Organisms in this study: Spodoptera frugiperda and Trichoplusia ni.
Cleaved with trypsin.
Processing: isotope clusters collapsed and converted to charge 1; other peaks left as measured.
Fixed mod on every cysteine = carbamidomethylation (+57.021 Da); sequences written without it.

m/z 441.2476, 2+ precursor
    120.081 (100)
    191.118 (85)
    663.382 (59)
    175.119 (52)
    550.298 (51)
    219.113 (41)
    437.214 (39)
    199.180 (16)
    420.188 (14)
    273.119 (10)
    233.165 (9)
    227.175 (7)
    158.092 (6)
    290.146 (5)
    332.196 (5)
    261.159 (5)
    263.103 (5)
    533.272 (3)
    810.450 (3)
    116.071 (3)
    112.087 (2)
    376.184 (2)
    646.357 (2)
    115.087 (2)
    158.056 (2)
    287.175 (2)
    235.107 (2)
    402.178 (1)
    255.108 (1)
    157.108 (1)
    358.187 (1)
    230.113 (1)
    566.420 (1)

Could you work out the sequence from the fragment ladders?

Since the precursor at m/z 441.2476 has charge 2+, its neutral mass is 880.481 Da.

y ions: C-terminus first, starting mass water plus a proton (19.018):
y1 175.119: +156.101 = R
y2 290.146: +115.027 = D
y3 437.214: +147.068 = F
y4 550.298: +113.084 = L/I
y5 663.382: +113.084 = L/I
y6 810.450: +147.068 = F
Delta mass, final y ion to intact peptide (MH+): 71.04 = A

b series, read from the N-terminus, beginning at a proton (1.007):
b2 219.113: +218.106 = maybe A + F; order not shown
b3 332.196: +113.083 = L/I

The peptide that matches is AFLIFDR, with a calculated mass of 880.481 Da. Note that the steps do not separate L from I.

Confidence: very strong, 99%
Ions assigned:
  175.119 y1 +R
  290.146 y2 +D
  437.214 y3 +F
  550.298 y4 +I
  663.382 y5 +L
  810.450 y6 +F
  219.113 b2 +AF
  332.196 b3 +L
  157.108 y1-H2O
  158.092 y1-NH3
  273.119 y2-NH3
  420.188 y3-NH3
  533.272 y4-NH3
  646.357 y5-NH3
  191.118 a2
  199.180 internal LI-CO
  227.175 internal LI
  233.165 internal FL-CO
  235.107 internal FD-CO
  261.159 internal FL
  263.103 internal FD
  376.184 internal IFD
  112.087 imm R-NH3
  120.081 imm F